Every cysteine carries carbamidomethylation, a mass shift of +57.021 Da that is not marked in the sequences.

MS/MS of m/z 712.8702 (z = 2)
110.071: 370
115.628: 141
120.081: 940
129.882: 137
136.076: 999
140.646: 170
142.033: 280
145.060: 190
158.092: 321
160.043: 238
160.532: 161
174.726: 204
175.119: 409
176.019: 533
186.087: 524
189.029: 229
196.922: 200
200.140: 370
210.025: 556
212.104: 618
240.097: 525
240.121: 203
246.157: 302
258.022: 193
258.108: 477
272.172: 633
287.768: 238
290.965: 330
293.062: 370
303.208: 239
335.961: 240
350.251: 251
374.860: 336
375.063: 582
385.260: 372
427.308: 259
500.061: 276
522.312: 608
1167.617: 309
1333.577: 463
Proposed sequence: QEFLAQADHLPR 0.90
Modified residues: none
Formula: C63H97N19O19
Monoisotopic mass: 1423.7208 Da
Precursor mass error: +3.5 ppm
Matched intensity: 34%
Protein match: Sulfate adenylyltransferase (sat, Q31RJ2)
Protein positions: 26-37
Organism: Synechococcus elongatus
Measured neutral mass: 1423.726 Da
Order not fixed by the main ion series: Q1-E2, F3-D8
Identified fragments:
imm. H 110.07
imm. F 120.08
y1-NH3 158.09
y1 175.12
b2-H2O 240.10
b2 258.11
y2 272.17
y3 385.26
y4 522.31
y10 1167.62

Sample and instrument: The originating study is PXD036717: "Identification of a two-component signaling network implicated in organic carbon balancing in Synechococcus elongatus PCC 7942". The sample comes from Synechococcus elongatus PCC 7942 = FACHB-805. The sample: strain: PCC 7942; material: cells; genotype: sucrose export strain (CscB-SPS); extract: streptavidin-enriched biotinylated proteins; comparison: CikB-APEX2 bait versus parent strain without fusion. Digestion enzyme: trypsin. Acquisition was done on Q Exactive. Note that fragments of known charge are reported as if singly charged.